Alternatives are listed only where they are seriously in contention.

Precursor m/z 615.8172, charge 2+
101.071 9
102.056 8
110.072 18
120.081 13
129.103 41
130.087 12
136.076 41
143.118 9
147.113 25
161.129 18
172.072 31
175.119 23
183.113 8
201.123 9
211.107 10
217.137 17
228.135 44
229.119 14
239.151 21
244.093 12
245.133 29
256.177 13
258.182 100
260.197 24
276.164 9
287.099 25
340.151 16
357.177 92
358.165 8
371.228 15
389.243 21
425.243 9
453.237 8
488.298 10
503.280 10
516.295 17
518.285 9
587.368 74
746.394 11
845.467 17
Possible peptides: {"NGDVVEVELEK": 0.98}
Elemental formula: C52H87N13O21; Calculated mass: 1229.6139 Da; Cleavages seen: 7 of 10; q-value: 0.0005; From protein: Fumarylacetoacetate hydrolase (NCU07506, V5INW5); Protein's organism: Neurospora crassa
Marked peaks:
- 147.113: y_1
- 389.243: y_3
- 518.285: y_4
- 746.394: y_6
- 845.467: y_7
- 172.072: b_2
- 287.099: b_3
- 129.103: y_1-H2O
- 130.087: y_1-NH3
- 371.228: y_3-H2O
- 102.056: Imm-E

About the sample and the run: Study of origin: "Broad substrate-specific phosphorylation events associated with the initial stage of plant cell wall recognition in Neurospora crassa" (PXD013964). Organism of origin: Neurospora crassa. Sample conditions: strain: FGSC 2489; genotype: wild type; medium: Vogel's salts, pre-grown on 2% sucrose; treatment: D-galacturonic acid + L-rhamnose; dose: 1 mM each; time: 2 minute. Proteins were digested with trypsin. What were the spectra measured on? Q Exactive.